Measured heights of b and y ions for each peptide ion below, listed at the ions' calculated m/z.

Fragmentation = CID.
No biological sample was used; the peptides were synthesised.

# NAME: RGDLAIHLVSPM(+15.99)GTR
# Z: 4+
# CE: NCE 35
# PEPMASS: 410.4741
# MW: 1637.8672
165.082	1 [b_3++]
167.098	8 [y_3++]
175.119	11 [y_1]
214.130	1 [b_2]
240.615	6 [y_4++]
255.145	5 [b_7+++]
257.143	40 [b_5++]
276.167	26 [y_2]
289.142	481 [y_5++]
329.157	51 [b_3]
333.188	648 [y_3]
338.511	5 [y_9+++]
354.873	27 [b_10+++]
376.206	10 [y_10+++]
382.192	91 [y_7++]
382.214	91 [b_7++]
387.224	83 [b_11+++]
399.885	13 [y_11+++]
436.236	492 [b_12+++]
437.580	36 [y_12+++]
438.734	55 [y_8++]
438.756	55 [b_8++]
442.241	20 [b_4]
455.243	23 [b_13+++]
480.223	109 [y_4]
488.290	174 [b_9++]
494.929	22 [y_14+++]
507.263	15 [y_9++]
513.278	19 [b_5]
531.806	999 [b_10++]
563.805	10 [y_10++]
577.276	24 [y_5]
580.333	27 [b_11++]
599.324	4 [y_11++]
626.362	13 [b_6]
653.850	17 [b_12++]
664.308	4 [y_6]
682.361	1 [b_13++]
713.380	1 [y_13++]
763.377	3 [y_7]
763.421	3 [b_7]
876.461	1 [y_8]
876.505	1 [b_8]

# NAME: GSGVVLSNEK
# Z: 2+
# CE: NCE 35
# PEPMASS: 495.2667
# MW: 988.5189
145.061	5 [b_2]
147.113	2 [y_1]
202.082	20 [b_3]
276.155	13 [y_2]
301.151	283 [b_4]
345.195	13 [y_6++]
390.198	142 [y_3]
394.729	7 [y_7++]
400.219	253 [b_5]
423.240	47 [y_8++]
466.756	11 [y_9++]
477.230	494 [y_4]
513.303	156 [b_6]
590.314	569 [y_5]
600.335	88 [b_7]
689.383	999 [y_6]
714.378	12 [b_8]
788.451	33 [y_7]
843.421	17 [b_9]
845.473	77 [y_8]

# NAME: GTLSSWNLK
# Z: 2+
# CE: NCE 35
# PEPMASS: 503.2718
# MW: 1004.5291
147.113	79 [y_1]
159.076	61 [b_2]
260.197	109 [y_2]
272.160	89 [b_3]
280.663	31 [y_4++]
324.179	9 [y_5++]
359.193	334 [b_4]
367.695	7 [y_6++]
374.240	386 [y_3]
424.237	999 [y_7++]
446.225	274 [b_5]
560.319	797 [y_4]
632.304	185 [b_6]
647.351	695 [y_5]
734.383	959 [y_6]
746.347	60 [b_7]
847.467	403 [y_7]
859.431	243 [b_8]
948.515	5 [y_8]

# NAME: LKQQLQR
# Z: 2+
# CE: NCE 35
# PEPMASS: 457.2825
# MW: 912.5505
175.119	87 [y_1]
242.186	212 [b_2]
303.178	77 [y_2]
306.197	6 [b_5++]
336.693	19 [y_5++]
370.227	133 [b_6++]
370.245	133 [b_3]
400.741	312 [y_6++]
416.262	118 [y_3]
498.303	27 [b_4]
544.320	250 [y_4]
611.388	50 [b_5]
672.379	999 [y_5]
739.446	66 [b_6]
800.474	10 [y_6]

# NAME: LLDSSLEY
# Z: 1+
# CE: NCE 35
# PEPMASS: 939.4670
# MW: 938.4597
311.124	10 [y_2]
424.208	16 [y_3]
511.240	23 [y_4]
516.266	195 [b_5]
598.272	47 [y_5]
629.350	413 [b_6]
713.299	150 [y_6]
758.393	999 [b_7]
826.383	8 [y_7]

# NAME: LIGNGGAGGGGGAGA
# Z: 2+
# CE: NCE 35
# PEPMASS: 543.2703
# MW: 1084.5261
218.114	78 [y_3]
227.175	132 [b_2]
275.135	71 [y_4]
284.197	167 [b_3]
332.156	201 [y_5]
389.178	235 [y_6]
398.240	344 [b_4]
446.199	445 [y_7]
455.261	397 [b_5]
503.221	999 [y_8]
512.283	554 [b_6]
574.258	222 [y_9]
583.320	316 [b_7]
631.279	175 [y_10]
640.341	267 [b_8]
688.301	378 [y_11]
697.363	199 [b_9]
754.384	982 [b_10]
802.344	86 [y_12]
811.406	138 [b_11]
859.365	122 [y_13]
868.427	372 [b_12]
939.464	962 [b_13]
972.449	19 [y_14]
996.486	152 [b_14]

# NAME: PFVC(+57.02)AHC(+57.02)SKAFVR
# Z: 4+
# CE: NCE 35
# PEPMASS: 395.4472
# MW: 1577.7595
137.597	11 [y_2++]
175.119	34 [y_1]
211.132	27 [y_3++]
236.478	14 [y_6+++]
245.128	115 [b_2]
246.650	102 [y_4++]
274.187	147 [y_2]
289.822	9 [y_7+++]
310.698	14 [y_5++]
335.508	70 [y_8+++]
344.197	33 [b_3]
354.214	22 [y_6++]
356.665	69 [b_6++]
359.187	21 [y_9+++]
363.165	63 [b_9+++]
386.844	214 [b_10+++]
412.531	109 [y_10+++]
421.256	235 [y_3]
434.229	194 [y_7++]
436.681	47 [b_7++]
445.553	827 [y_11+++]
480.197	49 [b_8++]
492.293	193 [y_4]
494.576	999 [y_12+++]
502.758	196 [y_8++]
504.228	40 [b_4]
538.277	315 [y_9++]
544.244	160 [b_9++]
575.265	30 [b_5]
579.763	31 [b_10++]
618.292	354 [y_10++]
620.388	19 [y_5]
653.297	3 [b_11++]
667.826	34 [y_11++]
707.420	15 [y_6]
712.324	8 [b_6]
867.451	2 [y_7]
959.386	11 [b_8]

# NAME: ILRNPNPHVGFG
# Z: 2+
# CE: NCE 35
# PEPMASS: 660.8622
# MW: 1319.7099
223.108	36 [y_2]
227.175	11 [b_2]
280.129	9 [y_3]
307.158	1 [y_6++]
354.711	24 [b_6++]
364.180	3 [y_7++]
379.198	73 [y_4]
383.277	60 [b_3]
403.238	69 [b_7++]
471.767	696 [b_8++]
497.319	137 [b_4]
516.257	64 [y_5]
521.301	999 [b_9++]
547.778	74 [y_10++]
549.812	403 [b_10++]
594.372	272 [b_5]
604.320	63 [y_11++]
613.309	228 [y_6]
623.346	450 [b_11++]
708.415	407 [b_6]
727.352	8 [y_7]
805.468	44 [b_7]
824.405	65 [y_8]
938.448	45 [y_9]
942.527	273 [b_8]
1041.595	14 [b_9]
1094.549	30 [y_10]
1098.617	1 [b_10]
1207.633	1 [y_11]

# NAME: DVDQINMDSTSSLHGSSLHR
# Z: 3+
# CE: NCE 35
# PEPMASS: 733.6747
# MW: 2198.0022
213.135	5 [y_3++]
215.103	8 [b_2]
300.167	12 [y_5++]
312.178	31 [y_2]
330.130	49 [b_3]
397.207	46 [y_7++]
425.262	21 [y_3]
453.749	56 [y_8++]
458.188	92 [b_4]
497.265	32 [y_9++]
512.294	8 [y_4]
540.781	29 [y_10++]
571.272	190 [b_5]
591.305	96 [y_11++]
599.326	22 [y_5]
656.347	81 [y_6]
685.315	83 [b_6]
692.334	184 [y_13++]
757.854	174 [y_14++]
772.338	8 [b_14++]
793.406	46 [y_7]
814.876	999 [y_15++]
844.365	31 [b_16++]
871.418	538 [y_16++]
887.881	13 [b_17++]
906.490	28 [y_8]
931.383	35 [b_8]
935.447	210 [y_17++]
944.423	18 [b_18++]
992.961	672 [y_18++]
993.522	672 [y_9]
1012.953	56 [b_19++]
1018.415	19 [b_9]
1042.495	5 [y_19++]
1080.554	4 [y_10]
1119.462	13 [b_10]
1206.494	9 [b_11]
1268.634	3 [y_12]
1293.526	3 [b_12]

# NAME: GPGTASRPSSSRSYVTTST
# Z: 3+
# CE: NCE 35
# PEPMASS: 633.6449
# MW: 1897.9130
207.098	32 [y_2]
212.103	10 [b_3]
308.145	14 [y_3]
313.151	19 [b_4]
314.164	4 [b_7++]
362.690	1 [b_8++]
384.188	24 [b_5]
406.206	7 [b_9++]
409.193	34 [y_4]
449.723	11 [b_10++]
457.733	13 [y_8++]
471.220	5 [b_6]
493.239	9 [b_11++]
501.249	6 [y_9++]
508.261	13 [y_5]
544.765	12 [y_10++]
571.289	45 [b_12++]
588.281	599 [y_11++]
614.805	13 [b_13++]
627.321	11 [b_7]
636.807	1 [y_12++]
671.325	6 [y_6]
696.337	47 [b_14++]
714.857	36 [y_13++]
724.374	5 [b_8]
745.871	350 [b_15++]
758.357	227 [y_7]
758.374	227 [y_14++]
793.892	304 [y_15++]
796.395	350 [b_16++]
811.406	15 [b_9]
844.416	63 [y_16++]
846.919	999 [b_17++]
872.927	297 [y_17++]
890.435	899 [b_18++]
898.438	14 [b_10]
914.458	8 [y_8]
921.453	8 [y_18++]
985.470	1 [b_11]
1001.490	4 [y_9]
1088.522	1 [y_10]
1272.607	2 [y_12]

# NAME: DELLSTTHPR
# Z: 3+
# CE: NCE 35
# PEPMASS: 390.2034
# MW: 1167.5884
175.119	11 [y_1]
205.119	6 [y_3++]
245.077	319 [b_2]
255.643	7 [y_4++]
272.172	25 [y_2]
306.167	31 [y_5++]
349.683	283 [y_6++]
358.161	144 [b_3]
406.225	393 [y_7++]
409.231	11 [y_3]
449.219	5 [b_8++]
462.767	999 [y_8++]
471.245	46 [b_4]
510.278	35 [y_4]
527.288	36 [y_9++]
558.277	10 [b_5]
611.326	10 [y_5]
659.325	1 [b_6]
698.358	25 [y_6]
760.372	1 [b_7]
811.442	1 [y_7]